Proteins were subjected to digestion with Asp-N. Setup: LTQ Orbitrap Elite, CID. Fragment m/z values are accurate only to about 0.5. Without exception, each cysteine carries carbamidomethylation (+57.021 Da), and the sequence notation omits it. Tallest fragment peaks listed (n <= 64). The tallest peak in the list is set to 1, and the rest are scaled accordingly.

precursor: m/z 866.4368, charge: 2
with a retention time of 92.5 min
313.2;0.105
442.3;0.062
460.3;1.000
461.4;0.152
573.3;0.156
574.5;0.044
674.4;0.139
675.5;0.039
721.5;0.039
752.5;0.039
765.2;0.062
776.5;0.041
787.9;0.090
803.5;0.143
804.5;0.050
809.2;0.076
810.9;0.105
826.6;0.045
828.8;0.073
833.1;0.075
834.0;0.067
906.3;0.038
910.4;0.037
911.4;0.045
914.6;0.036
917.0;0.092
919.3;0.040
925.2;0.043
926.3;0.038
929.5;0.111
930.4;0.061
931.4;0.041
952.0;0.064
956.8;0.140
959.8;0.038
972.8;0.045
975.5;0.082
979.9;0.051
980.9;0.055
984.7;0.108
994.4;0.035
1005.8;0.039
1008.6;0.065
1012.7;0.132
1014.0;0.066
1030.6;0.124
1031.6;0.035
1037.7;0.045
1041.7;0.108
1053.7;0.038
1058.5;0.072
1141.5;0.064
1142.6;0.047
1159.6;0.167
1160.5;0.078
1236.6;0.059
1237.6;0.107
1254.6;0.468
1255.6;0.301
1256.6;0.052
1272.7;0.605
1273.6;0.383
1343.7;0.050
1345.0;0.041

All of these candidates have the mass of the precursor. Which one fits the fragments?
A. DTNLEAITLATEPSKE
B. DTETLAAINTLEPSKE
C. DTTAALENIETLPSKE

It's C: DTTAALENIETLPSKE.

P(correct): 99%
Interpreted peaks:
m/z 460.3: y4+
m/z 1272.7: y11+
m/z 1254.6: b12-H2O+
m/z 1273.6: y11+ isotope
m/z 1255.6: b12-H2O+ isotope
m/z 1159.6: y10+ or b11+
m/z 573.3: b6+ or y5+
m/z 461.4: y4+ isotope
m/z 803.5: y7+
m/z 674.4: y6+
m/z 1030.6: y9+
m/z 929.5: b9+
m/z 1058.5: b10+
m/z 930.4: b9+ isotope
m/z 804.5: y7+ isotope
m/z 1343.7: y12+
m/z 911.4: b9-H2O+
m/z 675.5: y6+ isotope
m/z 1031.6: y9+ isotope